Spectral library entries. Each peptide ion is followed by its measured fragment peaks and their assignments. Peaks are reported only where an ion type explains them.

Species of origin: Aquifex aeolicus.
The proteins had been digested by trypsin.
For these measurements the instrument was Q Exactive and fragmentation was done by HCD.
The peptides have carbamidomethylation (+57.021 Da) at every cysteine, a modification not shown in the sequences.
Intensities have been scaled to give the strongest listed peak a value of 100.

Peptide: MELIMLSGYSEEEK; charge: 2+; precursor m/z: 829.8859
199.180	13	internal LI-CO
201.123	4	internal LS
227.176	8	internal LI
233.095	20	a2
243.133	6	internal EL
245.132	7	internal IM
258.143	6	y2-H2O
261.090	100	b2
276.155	5	y2
356.218	6	internal ELI
358.215	7	internal LIM
374.174	93	b3
387.186	5	y3-H2O
405.200	4	y3
459.266	11	a4
487.261	21	b4
534.240	6	y4
618.301	9	b5
621.273	19	y5
784.335	10	y6
841.356	37	y7
910.375	4	y8-H2O
928.389	72	y8
1041.472	58	y9
1172.513	96	y10
1285.598	29	y11
1398.682	12	y12
Estimated confidence: 0.99

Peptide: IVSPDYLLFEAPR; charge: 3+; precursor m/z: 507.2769
175.119	11	y1
185.093	5	internal SP
185.165	25	a2
187.107	3	internal VS
213.087	15	internal PD
213.159	11	b2
233.164	8	internal LF-CO
249.123	6	internal FE-CO
255.145	20	y2-NH3
261.160	3	internal LF
272.172	11	y2
277.118	8	internal FE
282.109	3	internal SPD-H2O
300.118	14	internal SPD
300.193	4	b3
310.163	6	y5++
326.181	6	y3-NH3
343.209	42	y3
348.155	5	internal FEA
376.150	22	internal PDY
392.183	3	internal DYL
454.240	6	y4-H2O
461.240	9	internal LFEA
463.184	11	internal SPDY
472.251	52	y4
489.235	14	internal PDYL
494.263	3	b5-H2O
512.270	6	b5
602.317	8	internal PDYLL
619.320	100	y5
647.338	6	a6
657.320	5	b6-H2O
675.334	22	b6
732.402	51	y6
770.410	4	b7-H2O
788.421	11	b7
845.485	10	y7
1008.552	7	y8
1123.571	7	y9
Estimated confidence: 0.99